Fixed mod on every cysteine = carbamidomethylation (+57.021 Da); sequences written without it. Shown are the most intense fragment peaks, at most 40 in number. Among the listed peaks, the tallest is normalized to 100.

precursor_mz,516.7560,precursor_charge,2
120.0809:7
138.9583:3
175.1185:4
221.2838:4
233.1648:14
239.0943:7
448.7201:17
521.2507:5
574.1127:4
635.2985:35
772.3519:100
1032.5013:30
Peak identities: F immonium = 120.0809, y1 = 175.1185, a2 = 233.1648, y4 = 521.2507, y5 = 635.2985, y6 = 772.3519, precursor = 1032.5013
Suggested sequence: FIHNCSVR (0.99)
Formula: C44H69N15O12S
Theoretical neutral mass: 1031.4971 Da
Precursor error: +0.4 ppm
Share of listed intensity explained: 85%
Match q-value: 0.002
Measured neutral mass: 1031.497 Da

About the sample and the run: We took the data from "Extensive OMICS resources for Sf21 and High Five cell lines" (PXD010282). The study covers Spodoptera frugiperda and Trichoplusia ni. The sample: strain: High Five; material: cells; extract: tryptic peptides, high pH reversed-phase prefractionated; method: MaxQuant Andromeda peak list, HCD FTMS. The enzyme used for digestion was trypsin. Fragments with a clear isotope pattern were recalculated as singly charged ions.